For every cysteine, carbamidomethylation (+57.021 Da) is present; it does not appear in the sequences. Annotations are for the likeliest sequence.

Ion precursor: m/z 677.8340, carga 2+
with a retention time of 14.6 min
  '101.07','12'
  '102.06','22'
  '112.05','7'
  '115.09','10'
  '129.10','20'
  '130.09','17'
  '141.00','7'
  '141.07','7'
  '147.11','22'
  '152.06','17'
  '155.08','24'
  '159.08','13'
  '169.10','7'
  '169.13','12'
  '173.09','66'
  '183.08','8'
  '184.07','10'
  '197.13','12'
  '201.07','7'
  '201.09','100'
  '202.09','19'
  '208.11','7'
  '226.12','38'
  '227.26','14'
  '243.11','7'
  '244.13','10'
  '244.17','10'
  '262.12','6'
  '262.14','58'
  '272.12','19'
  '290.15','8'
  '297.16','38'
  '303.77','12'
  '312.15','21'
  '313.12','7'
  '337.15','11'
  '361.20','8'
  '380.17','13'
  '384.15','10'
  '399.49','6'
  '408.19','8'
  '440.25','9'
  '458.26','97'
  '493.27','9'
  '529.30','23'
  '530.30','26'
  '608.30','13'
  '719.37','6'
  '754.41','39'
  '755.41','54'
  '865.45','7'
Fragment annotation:
  147.11 y(1)+
  262.14 y(2)+
  361.20 y(3)+
  458.26 y(4)+
  529.30 y(5)+
  754.41 y(7)+
  201.09 b(2)+
  272.12 b(3)+
  129.10 y(1)-H2O+
  130.09 y(1)-NH3+
  440.25 y(4)-H2O+
  865.45 y(8)-NH3+
  183.08 b(2)-H2O+
  173.09 a(2)+
  244.13 a(3)+
  141.07 int(AS-H2O)
  159.08 int(AS)
  169.10 int(AP)
  169.13 int(PV-CO)
  197.13 int(PV)
  226.12 int(QP)
  243.11 int(NQ)
  297.16 int(PQA)
  312.15 int(PVD)
  493.27 int(PQAPV)
  608.30 int(PQAPVD)
  101.07 Q immonium
  102.06 E immonium
Match: AEASNQPQAPVDK - 0.99
Intensity explained: 70% | Precursor neutral mass: 1353.653 Da

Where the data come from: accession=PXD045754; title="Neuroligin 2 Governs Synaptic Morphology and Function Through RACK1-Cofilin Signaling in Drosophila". Taxon: Drosophila melanogaster. The study asks how Drosophila Neuroligin 2 (DNlg2) controls F-actin assembly at the neuromuscular junction. Mass spectrometry was used to find DNlg2-interacting proteins. One experiment used GFP-Trap pull-down of EGFP-tagged DNlg2 against a GFP-only control. The other used GST pull-downs of the extracellular and intracellular DNlg2 fragments incubated with adult fly head lysate. Recorded for this sample: extract: affinity pull-down. Digestion: trypsin. The measurements used Q Exactive as the mass spectrometer and HCD for fragmentation.